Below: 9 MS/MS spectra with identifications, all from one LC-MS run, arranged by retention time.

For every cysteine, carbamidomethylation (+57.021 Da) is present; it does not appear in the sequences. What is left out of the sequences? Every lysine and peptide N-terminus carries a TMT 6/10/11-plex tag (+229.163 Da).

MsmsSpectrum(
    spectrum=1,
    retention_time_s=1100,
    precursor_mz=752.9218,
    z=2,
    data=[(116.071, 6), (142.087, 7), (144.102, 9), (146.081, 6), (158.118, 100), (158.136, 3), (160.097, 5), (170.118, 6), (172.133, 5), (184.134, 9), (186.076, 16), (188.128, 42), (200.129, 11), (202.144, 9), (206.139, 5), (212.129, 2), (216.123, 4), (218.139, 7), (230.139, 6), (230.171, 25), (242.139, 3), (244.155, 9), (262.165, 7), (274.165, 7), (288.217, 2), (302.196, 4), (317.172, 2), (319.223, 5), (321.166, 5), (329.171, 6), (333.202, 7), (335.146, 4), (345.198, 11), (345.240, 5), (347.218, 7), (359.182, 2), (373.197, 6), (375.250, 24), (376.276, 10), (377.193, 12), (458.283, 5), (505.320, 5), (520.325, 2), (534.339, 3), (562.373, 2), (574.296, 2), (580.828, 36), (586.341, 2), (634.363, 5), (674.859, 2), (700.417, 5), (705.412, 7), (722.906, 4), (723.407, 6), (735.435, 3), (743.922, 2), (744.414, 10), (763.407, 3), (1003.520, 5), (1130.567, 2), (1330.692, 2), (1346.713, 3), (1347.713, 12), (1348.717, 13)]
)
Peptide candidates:
1) DIQREEEK: very strong
Protein's organism: Mus musculus
Peaks accounted for: 376.276 (y1) | 505.320 (y2) | 634.363 (y3) | 763.407 (y4) | 580.828 (y7²⁺) | 345.198 (b1) | 458.283 (b2) | 586.341 (b3) | 373.197 (y4-H2O²⁺) | 743.922 (parent-H2O²⁺) | 744.414 (parent-NH3²⁺) | 230.171 (whole tag)

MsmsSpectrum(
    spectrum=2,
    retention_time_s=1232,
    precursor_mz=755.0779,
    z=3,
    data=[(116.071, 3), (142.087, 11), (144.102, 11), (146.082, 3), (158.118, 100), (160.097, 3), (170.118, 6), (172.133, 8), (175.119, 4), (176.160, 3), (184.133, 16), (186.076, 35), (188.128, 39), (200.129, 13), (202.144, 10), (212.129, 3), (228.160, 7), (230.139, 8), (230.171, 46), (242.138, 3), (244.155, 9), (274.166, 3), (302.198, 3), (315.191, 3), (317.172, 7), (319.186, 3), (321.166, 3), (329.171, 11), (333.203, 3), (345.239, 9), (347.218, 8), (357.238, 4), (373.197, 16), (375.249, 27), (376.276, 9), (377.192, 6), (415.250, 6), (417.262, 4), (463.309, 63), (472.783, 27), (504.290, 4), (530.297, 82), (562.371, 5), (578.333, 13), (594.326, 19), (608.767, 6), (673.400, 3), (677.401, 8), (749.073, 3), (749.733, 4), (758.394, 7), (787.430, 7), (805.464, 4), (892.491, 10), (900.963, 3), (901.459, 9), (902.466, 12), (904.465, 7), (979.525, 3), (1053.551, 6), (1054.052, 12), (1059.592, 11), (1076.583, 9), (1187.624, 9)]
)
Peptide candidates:
1) GQGKDDQPSSGAVDSK: very strong
Protein's organism: Mus musculus
Peaks accounted for: 376.276 (y1) | 463.309 (y2) | 578.333 (y3) | 677.401 (y4) | 805.464 (y6) | 892.491 (y7) | 979.525 (y8) | 1076.583 (y9) | 415.250 (b2) | 472.783 (b5²⁺) | 1059.592 (b6) | 530.297 (b6²⁺) | 594.326 (b7²⁺) | 758.394 (b11²⁺) | 900.963 (b14²⁺) | 749.073 (parent-H2O³⁺) | 230.171 (whole tag)

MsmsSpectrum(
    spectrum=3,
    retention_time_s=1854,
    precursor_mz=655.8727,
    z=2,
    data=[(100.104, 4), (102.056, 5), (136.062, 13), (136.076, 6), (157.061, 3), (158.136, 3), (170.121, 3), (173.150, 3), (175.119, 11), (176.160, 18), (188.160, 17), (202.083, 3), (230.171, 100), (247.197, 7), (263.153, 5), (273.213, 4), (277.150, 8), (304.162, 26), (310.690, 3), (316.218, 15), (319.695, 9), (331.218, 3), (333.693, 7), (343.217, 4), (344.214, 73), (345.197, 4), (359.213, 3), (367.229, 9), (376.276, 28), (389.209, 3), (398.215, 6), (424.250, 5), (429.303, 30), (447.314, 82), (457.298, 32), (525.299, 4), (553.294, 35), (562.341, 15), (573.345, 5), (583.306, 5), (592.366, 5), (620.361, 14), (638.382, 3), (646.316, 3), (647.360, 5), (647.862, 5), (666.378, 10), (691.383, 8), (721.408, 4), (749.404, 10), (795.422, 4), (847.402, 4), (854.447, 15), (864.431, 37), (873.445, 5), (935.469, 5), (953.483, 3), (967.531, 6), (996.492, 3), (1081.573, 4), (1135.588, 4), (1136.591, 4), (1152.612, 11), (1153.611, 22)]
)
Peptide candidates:
1) NIYEDAK: very strong
Protein's organism: Mus musculus
Peaks accounted for: 376.276 (y1) | 447.314 (y2) | 562.341 (y3) | 691.383 (y4) | 854.447 (y5) | 967.531 (y6) | 344.214 (b1) | 457.298 (b2) | 620.361 (b3) | 749.404 (b4) | 864.431 (b5) | 935.469 (b6) | 847.402 (b5-NH3) | 316.218 (a1) | 429.303 (a2) | 592.366 (a3) | 721.408 (a4) | 647.360 (parent-NH3²⁺) | 102.056 (immonium E) | 136.076 (immonium Y) | 230.171 (whole tag) | 647.862 (parent-NH3²⁺ 13C)
Probable co-eluting peptide: HGEIESNVNLQVDER/3 at m/z 656.67, with 175.119 (y1) | 304.162 (y2) | 424.250 (b2) | 553.294 (b3) | 646.316 (y5) | 666.378 (b4) | 795.422 (b5) | 873.445 (y7) | 996.492 (b7)

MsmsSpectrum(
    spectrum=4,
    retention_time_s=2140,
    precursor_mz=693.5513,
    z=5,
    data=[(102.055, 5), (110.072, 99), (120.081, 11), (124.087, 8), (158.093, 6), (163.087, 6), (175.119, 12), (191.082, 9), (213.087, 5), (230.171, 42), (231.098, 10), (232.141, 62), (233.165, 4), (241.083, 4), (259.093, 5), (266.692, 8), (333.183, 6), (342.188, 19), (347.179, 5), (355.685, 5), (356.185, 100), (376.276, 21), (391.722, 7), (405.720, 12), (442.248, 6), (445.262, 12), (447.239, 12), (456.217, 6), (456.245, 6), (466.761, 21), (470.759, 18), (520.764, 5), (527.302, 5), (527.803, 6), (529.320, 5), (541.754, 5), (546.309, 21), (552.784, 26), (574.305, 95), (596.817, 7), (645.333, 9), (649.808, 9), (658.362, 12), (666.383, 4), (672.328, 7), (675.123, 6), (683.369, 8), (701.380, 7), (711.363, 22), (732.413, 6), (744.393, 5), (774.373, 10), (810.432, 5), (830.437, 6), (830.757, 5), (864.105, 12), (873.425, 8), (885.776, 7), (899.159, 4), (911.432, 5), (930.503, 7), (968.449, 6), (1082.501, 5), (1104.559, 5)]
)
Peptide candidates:
1) ASGEHVTEEEIESLM[Oxidation]KDGDKNNDGR: strong
Protein's organism: Mus musculus
Peaks accounted for: 175.119 (y1) | 232.141 (y2) | 466.761 (y6²⁺) | 1104.559 (y8) | 552.784 (y8²⁺) | 445.262 (b3) | 574.305 (b4) | 711.363 (b5) | 356.185 (b5²⁺) | 810.432 (b6) | 405.720 (b6²⁺) | 456.245 (b7²⁺) | 520.764 (b8²⁺) | 649.808 (b10²⁺) | 158.093 (y1-NH3) | 347.179 (b5-H2O²⁺) | 447.239 (b7-H2O²⁺) | 546.309 (a4) | 683.369 (a5) | 213.087 (internal TE-H2O) | 231.098 (internal TE) | 241.083 (internal EE-H2O) | 259.093 (internal EE) | 701.380 (internal DKNN) | 102.055 (immonium E) | 110.072 (immonium H) | 230.171 (whole tag)

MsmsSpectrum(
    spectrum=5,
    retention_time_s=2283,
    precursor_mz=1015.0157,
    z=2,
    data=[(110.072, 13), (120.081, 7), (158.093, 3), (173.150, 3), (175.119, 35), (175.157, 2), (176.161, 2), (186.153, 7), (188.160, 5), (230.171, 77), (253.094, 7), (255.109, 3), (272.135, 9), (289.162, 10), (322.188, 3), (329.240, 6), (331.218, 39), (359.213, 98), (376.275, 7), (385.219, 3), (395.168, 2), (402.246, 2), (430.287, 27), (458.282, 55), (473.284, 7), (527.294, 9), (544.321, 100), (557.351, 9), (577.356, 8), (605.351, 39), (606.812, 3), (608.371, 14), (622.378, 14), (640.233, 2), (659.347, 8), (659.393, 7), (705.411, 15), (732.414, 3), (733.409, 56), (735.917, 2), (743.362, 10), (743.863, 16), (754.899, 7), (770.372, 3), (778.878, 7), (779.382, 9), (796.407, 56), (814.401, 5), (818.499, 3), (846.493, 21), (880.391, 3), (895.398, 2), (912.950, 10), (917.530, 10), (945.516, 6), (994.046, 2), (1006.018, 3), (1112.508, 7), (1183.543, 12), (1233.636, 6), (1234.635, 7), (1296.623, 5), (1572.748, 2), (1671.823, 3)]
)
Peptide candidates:
1) EVFQIASNDHDAAINR: strong
Peaks accounted for: 175.119 (y1) | 289.162 (y2) | 402.246 (y3) | 473.284 (y4) | 544.321 (y5) | 659.347 (y6) | 796.407 (y7) | 1112.508 (y10) | 1183.543 (y11) | 1296.623 (y12) | 359.213 (b1) | 458.282 (b2) | 605.351 (b3) | 733.409 (b4) | 846.493 (b5) | 917.530 (b6) | 1233.636 (b9) | 743.362 (b11²⁺) | 778.878 (b12²⁺) | 814.401 (b13²⁺) | 158.093 (y1-NH3) | 272.135 (y2-NH3) | 385.219 (y3-NH3) | 527.294 (y5-NH3) | 779.382 (y7-NH3) | 770.372 (b12-NH3²⁺) | 331.218 (a1) | 430.287 (a2) | 577.356 (a3) | 705.411 (a4) | 818.499 (a5) | 1006.018 (parent-H2O²⁺) | 253.094 (internal DH) | 395.168 (internal HDAA) | 110.072 (immonium H) | 120.081 (immonium F) | 230.171 (whole tag) | 743.863 (b11²⁺ 13C) | 1234.635 (b9 13C)

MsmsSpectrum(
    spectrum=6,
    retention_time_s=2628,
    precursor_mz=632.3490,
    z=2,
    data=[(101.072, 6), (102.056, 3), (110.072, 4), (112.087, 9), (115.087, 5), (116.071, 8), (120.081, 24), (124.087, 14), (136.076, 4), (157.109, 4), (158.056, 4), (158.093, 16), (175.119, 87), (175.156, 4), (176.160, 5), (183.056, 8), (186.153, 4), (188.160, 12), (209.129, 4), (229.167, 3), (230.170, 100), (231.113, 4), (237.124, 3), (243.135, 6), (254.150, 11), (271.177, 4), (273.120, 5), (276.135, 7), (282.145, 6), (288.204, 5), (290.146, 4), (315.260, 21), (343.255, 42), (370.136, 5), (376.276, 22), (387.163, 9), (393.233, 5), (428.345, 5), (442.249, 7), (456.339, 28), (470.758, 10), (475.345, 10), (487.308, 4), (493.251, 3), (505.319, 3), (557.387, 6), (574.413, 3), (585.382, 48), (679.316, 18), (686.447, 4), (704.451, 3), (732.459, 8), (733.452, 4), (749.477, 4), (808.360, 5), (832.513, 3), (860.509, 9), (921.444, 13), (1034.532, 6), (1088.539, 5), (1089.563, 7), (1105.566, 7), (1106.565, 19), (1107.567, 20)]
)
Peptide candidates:
1) LLEFQNDR: very strong
Peaks accounted for: 175.119 (y1) | 290.146 (y2) | 679.316 (y5) | 808.360 (y6) | 921.444 (y7) | 343.255 (b1) | 456.339 (b2) | 585.382 (b3) | 860.509 (b5) | 157.109 (y1-H2O) | 158.093 (y1-NH3) | 273.120 (y2-NH3) | 387.163 (y3-NH3) | 315.260 (a1) | 428.345 (a2) | 557.387 (a3) | 832.513 (a5) | 243.135 (internal LE) | 276.135 (internal FQ) | 101.072 (immonium Q) | 102.056 (immonium E) | 112.087 (immonium R-NH3) | 120.081 (immonium F) | 230.170 (whole tag)

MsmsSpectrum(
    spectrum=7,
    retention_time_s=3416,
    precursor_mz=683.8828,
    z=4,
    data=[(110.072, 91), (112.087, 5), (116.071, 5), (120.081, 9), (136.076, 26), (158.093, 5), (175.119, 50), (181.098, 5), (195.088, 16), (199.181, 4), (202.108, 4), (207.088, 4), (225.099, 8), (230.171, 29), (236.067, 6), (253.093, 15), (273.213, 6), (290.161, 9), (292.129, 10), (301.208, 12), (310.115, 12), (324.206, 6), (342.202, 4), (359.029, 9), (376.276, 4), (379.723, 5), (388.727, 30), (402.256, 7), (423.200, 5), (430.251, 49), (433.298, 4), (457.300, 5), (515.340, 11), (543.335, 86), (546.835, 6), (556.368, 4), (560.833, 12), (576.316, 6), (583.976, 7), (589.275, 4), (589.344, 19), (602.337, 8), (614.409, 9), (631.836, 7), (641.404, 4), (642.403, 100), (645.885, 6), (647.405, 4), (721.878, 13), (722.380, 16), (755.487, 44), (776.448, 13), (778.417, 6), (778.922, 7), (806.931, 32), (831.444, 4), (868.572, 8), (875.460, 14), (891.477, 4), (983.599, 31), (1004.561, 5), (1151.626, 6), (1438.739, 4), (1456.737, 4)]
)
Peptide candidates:
1) AELVLLDHGLYQFLDEKDR: very strong
Protein's organism: Mus musculus
Peaks accounted for: 175.119 (y1) | 647.405 (y3) | 324.206 (y3²⁺) | 776.448 (y4) | 388.727 (y4²⁺) | 891.477 (y5) | 1004.561 (y6) | 1151.626 (y7) | 576.316 (y7²⁺) | 721.878 (y9²⁺) | 778.417 (y10²⁺) | 806.931 (y11²⁺) | 875.460 (y12²⁺) | 583.976 (y12³⁺) | 301.208 (b1) | 430.251 (b2) | 543.335 (b3) | 642.403 (b4) | 755.487 (b5) | 868.572 (b6) | 983.599 (b7) | 560.833 (b8²⁺) | 589.344 (b9²⁺) | 645.885 (b10²⁺) | 158.093 (y1-NH3) | 379.723 (y4-H2O²⁺) | 631.836 (y8-NH3²⁺) | 273.213 (a1) | 402.256 (a2) | 515.340 (a3) | 614.409 (a4) | 195.088 (internal HG) | 225.099 (internal DH-CO) | 253.093 (internal DH) | 292.129 (internal YQ) | 310.115 (internal DHG) | 342.202 (internal ELV) | 423.200 (internal LDHG) | 602.337 (internal DEK) | 110.072 (immonium H) | 112.087 (immonium R-NH3) | 120.081 (immonium F) | 136.076 (immonium Y) | 230.171 (whole tag) | 722.380 (y9²⁺ 13C) | 778.922 (y10²⁺ 13C)

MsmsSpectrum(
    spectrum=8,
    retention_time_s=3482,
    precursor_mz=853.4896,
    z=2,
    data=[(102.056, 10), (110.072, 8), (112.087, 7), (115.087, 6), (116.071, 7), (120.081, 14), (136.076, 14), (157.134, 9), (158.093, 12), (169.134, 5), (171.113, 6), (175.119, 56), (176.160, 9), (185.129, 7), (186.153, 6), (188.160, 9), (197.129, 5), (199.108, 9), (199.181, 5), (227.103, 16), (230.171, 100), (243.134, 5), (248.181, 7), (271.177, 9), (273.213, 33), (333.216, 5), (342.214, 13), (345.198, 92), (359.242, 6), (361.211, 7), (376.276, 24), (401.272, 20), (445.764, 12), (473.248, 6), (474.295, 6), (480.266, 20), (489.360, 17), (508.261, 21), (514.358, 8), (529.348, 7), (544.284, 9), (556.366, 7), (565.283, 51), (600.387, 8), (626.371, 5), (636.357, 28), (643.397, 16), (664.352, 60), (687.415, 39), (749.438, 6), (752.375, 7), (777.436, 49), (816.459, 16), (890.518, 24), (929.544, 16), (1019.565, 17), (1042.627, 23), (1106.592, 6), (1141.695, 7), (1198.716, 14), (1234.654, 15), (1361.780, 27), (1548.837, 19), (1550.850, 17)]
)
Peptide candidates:
1) DYGVLLESAGIALR: very strong
Protein's organism: Mus musculus
Peaks accounted for: 175.119 (y1) | 359.242 (y3) | 529.348 (y5) | 600.387 (y6) | 687.415 (y7) | 816.459 (y8) | 929.544 (y9) | 1042.627 (y10) | 1141.695 (y11) | 1198.716 (y12) | 1361.780 (y13) | 345.198 (b1) | 508.261 (b2) | 565.283 (b3) | 664.352 (b4) | 777.436 (b5) | 890.518 (b6) | 1019.565 (b7) | 1106.592 (b8) | 1234.654 (b10) | 158.093 (y1-NH3) | 271.177 (y2-NH3) | 342.214 (y3-NH3) | 480.266 (a2) | 636.357 (a4) | 749.438 (a5) | 157.134 (internal IA-CO) | 171.113 (internal GI) | 185.129 (internal IA) | 243.134 (internal LE) | 102.056 (immonium E) | 112.087 (immonium R-NH3) | 136.076 (immonium Y) | 230.171 (whole tag)

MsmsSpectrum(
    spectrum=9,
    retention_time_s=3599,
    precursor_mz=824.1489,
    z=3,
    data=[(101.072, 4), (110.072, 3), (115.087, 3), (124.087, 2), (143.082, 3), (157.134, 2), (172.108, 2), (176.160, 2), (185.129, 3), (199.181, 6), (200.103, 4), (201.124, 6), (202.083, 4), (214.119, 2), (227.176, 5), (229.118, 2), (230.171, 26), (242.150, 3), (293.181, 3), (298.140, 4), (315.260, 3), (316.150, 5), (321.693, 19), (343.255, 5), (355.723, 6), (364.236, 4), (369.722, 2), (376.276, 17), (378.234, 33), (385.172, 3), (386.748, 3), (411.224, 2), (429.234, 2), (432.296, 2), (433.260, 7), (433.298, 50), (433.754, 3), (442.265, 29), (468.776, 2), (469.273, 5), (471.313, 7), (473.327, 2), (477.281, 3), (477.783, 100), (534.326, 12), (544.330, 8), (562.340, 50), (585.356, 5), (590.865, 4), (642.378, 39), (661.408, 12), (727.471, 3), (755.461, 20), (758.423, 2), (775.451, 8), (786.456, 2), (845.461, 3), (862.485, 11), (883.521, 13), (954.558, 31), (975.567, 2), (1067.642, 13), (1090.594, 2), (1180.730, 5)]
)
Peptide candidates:
1) LQNGLQALLISDLSNVEGK: very strong
Protein's organism: Mus musculus
Peaks accounted for: 376.276 (y1) | 433.298 (y2) | 562.340 (y3) | 661.408 (y4) | 775.451 (y5) | 862.485 (y6) | 975.567 (y7) | 1090.594 (y8) | 343.255 (b1) | 471.313 (b2) | 585.356 (b3) | 642.378 (b4) | 755.461 (b5) | 883.521 (b6) | 954.558 (b7) | 1067.642 (b8) | 1180.730 (b9) | 544.330 (y3-H2O) | 758.423 (y5-NH3) | 845.461 (y6-NH3) | 315.260 (a1) | 727.471 (a5) | 157.134 (internal AL-CO) | 172.108 (internal QA-CO) | 185.129 (internal AL) | 199.181 (internal LL-CO) | 200.103 (internal QA) | 201.124 (internal IS) | 202.083 (internal SN) | 214.119 (internal NV) | 227.176 (internal LL) | 229.118 (internal DL) | 242.150 (internal LQ) | 298.140 (internal ISD-H2O) | 316.150 (internal ISD) | 429.234 (internal LISD) | 101.072 (immonium Q) | 230.171 (whole tag)

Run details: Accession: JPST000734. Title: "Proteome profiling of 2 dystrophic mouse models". The specimen is from Mus musculus. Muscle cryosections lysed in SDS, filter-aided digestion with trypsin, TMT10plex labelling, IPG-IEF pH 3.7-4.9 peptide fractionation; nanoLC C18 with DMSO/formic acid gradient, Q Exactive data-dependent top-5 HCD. Sample details: strain: C57BL/6 background; material: tibialis anterior muscle; health: mixed: healthy and Duchenne muscular dystrophy models; multiplexed genotypes: wild type, mdx, mdx52 (3 mice each); fraction: IEF fraction 42. The proteins had been digested by trypsin. Acquired on Q Exactive with HCD.